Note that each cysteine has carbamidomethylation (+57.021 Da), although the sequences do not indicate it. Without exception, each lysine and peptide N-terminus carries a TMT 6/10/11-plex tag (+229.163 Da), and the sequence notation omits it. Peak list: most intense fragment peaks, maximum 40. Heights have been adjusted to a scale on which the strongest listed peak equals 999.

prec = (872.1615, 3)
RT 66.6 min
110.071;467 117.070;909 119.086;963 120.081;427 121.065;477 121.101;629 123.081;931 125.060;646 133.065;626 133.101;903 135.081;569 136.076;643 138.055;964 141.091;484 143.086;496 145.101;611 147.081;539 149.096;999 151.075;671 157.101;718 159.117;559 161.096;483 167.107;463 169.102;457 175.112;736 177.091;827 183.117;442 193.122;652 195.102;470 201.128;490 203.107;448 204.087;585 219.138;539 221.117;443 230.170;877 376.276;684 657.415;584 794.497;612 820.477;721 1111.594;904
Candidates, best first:
1. SIAGVYVEASGQTQSIYAAIK: 0.60
Observed mass: 2613.463 Da
Peak assignments:
m/z 376.276: y1
m/z 794.497: y5
m/z 657.415: b5
m/z 820.477: b6
m/z 136.076: immonium Y
m/z 230.170: tag ion

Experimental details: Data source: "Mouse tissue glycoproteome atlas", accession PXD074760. Sampled organism(s): Mus musculus. The sample: strain: C57BL/6N; material: small intestine; extract: glycopeptide enriched (ZIC-HILIC); sex: 5 male and 5 female mice plus pooled reference in one TMT set. Peptides were produced with trypsin as the protease. The instrument in this experiment was Orbitrap Exploris 240; ions were fragmented by HCD.